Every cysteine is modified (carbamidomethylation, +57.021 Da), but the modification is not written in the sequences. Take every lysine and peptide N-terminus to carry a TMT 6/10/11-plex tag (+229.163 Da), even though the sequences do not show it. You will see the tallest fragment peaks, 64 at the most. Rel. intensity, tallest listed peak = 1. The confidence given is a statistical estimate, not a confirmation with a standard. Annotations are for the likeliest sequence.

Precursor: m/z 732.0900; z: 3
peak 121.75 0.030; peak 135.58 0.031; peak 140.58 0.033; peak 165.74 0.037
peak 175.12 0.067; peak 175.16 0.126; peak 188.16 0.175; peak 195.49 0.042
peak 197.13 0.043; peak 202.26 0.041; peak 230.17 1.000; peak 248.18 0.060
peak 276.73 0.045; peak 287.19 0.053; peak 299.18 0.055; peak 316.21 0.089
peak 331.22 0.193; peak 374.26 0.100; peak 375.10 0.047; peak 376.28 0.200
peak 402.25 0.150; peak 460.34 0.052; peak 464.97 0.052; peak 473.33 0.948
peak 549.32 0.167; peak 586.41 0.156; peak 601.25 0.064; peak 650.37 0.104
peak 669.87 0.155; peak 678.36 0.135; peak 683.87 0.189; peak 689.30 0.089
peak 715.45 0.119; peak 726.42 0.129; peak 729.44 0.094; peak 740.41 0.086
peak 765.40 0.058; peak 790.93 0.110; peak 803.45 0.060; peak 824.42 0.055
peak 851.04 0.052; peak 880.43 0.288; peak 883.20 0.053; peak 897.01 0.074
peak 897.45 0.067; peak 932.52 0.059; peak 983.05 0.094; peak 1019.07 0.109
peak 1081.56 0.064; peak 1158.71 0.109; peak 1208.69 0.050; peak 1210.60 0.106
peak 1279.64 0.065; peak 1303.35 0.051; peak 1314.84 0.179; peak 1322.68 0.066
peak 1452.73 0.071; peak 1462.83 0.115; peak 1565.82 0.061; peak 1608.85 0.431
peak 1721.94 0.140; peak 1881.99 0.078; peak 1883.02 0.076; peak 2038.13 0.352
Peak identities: 230.17: tag ion, 331.22: b(1), 374.26: a(2), 376.28: y(1), 402.25: b(2), 473.33: y(2), 549.32: b(3), 586.41: y(3), 650.37: a(4), 678.36: b(4), 683.87: b(8)++, 715.45: y(4), 726.42: parent-NH3+++, 729.44: int. KEIE, 740.41: b(9)++, 765.40: b(5), 880.43: b(6), 897.01: y(11)++, 932.52: y(12)++, 1314.84: y(7), 1608.85: b(10), 1721.94: b(11)
Call: TAFESDKEIELPK
Probability correct: 0.99
Modifications: only the fixed ones | Molecular formula: C91[13C]12H167N18[15N]3O30 | Precursor error: -0.9 ppm | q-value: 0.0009 | Source protein: G-rich sequence factor 1 (Grsf1, Q8C5Q4) | Protein positions: 369-381 | Organism: Mus musculus | Precursor neutral mass: 2193.248 Da | Order not fixed by the main ion series: K7-E8

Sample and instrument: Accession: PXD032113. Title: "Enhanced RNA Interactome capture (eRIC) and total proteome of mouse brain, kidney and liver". Sample organism: Mus musculus. Ex vivo enhanced RNA interactome capture (eRIC) was used to define the RNA-bound proteomes of mouse brain, kidney and liver, comparing UV-crosslinked organ cryosections with non-crosslinked controls and with the total proteome input. Organ cryosections UV-crosslinked (254 nm) or not, lysed, poly(A) RNPs captured on LNA2.T beads and RNase-eluted; SP3 digestion, TMT10plex labelling, high-pH fractionation; nano-LC C18 on Orbitrap Fusion Lumos, positive DDA. Digestion: trypsin. The instrument was Orbitrap Fusion Lumos.